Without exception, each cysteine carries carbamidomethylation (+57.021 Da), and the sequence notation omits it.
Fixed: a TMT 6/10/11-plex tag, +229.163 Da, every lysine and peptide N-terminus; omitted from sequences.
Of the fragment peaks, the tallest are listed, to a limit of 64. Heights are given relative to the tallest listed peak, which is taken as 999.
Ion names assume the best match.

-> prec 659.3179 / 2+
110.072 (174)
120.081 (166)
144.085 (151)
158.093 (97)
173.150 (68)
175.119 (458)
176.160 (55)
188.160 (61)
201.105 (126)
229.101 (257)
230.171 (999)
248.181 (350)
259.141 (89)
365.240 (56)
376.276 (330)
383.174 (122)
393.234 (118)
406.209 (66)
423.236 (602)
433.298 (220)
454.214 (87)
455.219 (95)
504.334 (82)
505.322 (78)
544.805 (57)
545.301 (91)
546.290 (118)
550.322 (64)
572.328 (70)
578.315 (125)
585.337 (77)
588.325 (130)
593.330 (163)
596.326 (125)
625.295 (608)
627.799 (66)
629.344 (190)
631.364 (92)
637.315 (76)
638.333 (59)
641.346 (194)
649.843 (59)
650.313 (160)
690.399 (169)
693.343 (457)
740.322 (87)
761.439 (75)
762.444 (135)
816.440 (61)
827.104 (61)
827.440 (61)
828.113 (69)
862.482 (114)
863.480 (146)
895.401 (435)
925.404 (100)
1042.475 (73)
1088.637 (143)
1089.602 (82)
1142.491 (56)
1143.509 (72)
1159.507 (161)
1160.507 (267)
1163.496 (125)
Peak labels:
230.171  cleaved tag
625.295  y5
423.236  y3
175.119  y1
693.343  b4
895.401  b6
120.081  imm. F
650.313  precursor-H2O(2+)
578.315  b3
393.234  b1
925.404  y8
158.093  y1-NH3
259.141  y2-NH3
740.322  y6
1042.475  b7
1143.509  b8
406.209  y3-NH3
550.322  a3
365.240  a1
Likeliest peptide: YGQN[Deamidated]SDFTR, 99%
Modifications: deamidation on N4 | Elemental formula: C54[13C]4H85N14[15N]O20 | Calculated monoisotopic mass: 1316.6200 Da | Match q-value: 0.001 | Observed mass: 1316.621 Da | Order not shown by the fragments: G2-Q3, S5-D6

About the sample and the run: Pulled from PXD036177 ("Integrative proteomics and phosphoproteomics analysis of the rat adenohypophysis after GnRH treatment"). Taxonomy: Rattus norvegicus. Recorded for this sample: material: adenohypophysis; multiplexed conditions: negative control and GnRH (gonadorelin) treated. Digestion was done with trypsin. The spectra come from Q Exactive HF, and fragmentation was by HCD.